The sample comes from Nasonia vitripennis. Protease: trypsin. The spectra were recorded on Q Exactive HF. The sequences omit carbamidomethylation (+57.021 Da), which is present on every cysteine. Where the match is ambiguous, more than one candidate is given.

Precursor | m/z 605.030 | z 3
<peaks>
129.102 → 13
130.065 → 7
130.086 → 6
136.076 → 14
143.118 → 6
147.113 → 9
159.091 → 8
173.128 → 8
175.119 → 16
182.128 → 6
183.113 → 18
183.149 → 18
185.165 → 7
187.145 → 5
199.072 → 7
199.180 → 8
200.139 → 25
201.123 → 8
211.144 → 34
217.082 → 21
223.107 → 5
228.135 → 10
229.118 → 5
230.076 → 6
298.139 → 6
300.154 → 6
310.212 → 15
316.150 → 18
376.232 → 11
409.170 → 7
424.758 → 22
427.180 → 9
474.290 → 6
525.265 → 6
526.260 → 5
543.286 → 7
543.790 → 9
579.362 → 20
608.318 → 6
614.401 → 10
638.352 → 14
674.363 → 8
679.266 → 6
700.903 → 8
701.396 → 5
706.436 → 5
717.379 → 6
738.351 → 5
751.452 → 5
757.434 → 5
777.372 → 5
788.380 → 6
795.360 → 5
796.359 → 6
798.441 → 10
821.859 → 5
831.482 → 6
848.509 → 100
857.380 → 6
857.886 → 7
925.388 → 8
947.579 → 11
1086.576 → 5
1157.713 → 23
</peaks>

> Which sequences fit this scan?
1) QVSEVLPLVPHNVILR (99%)

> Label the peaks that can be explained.
175.119 is y1, 183.149 is int(LP-CO), 199.072 is int(SE-H2O), 200.139 is a2, 201.123 is int(EV-CO), 211.144 is int(LP), 217.082 is int(SE), 228.135 is b2, 229.118 is int(EV), 298.139 is b3-NH3, 310.212 is int(VLP), 316.150 is int(VSE), 376.232 is y6(2+), 424.758 is y7(2+), 427.180 is b4-NH3, 474.290 is y8(2+), 525.265 is b5-H2O, 579.362 is y10(2+), 614.401 is y5, 638.352 is b6-H2O, 751.452 is y6, 831.482 is y7-NH3, 848.509 is y7, 947.579 is y8, 1157.713 is y10

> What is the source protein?
Lipid droplet-regulating VLDL assembly factor AUP1 (100117916, A0A7M7G3X6), residues 300 to 315.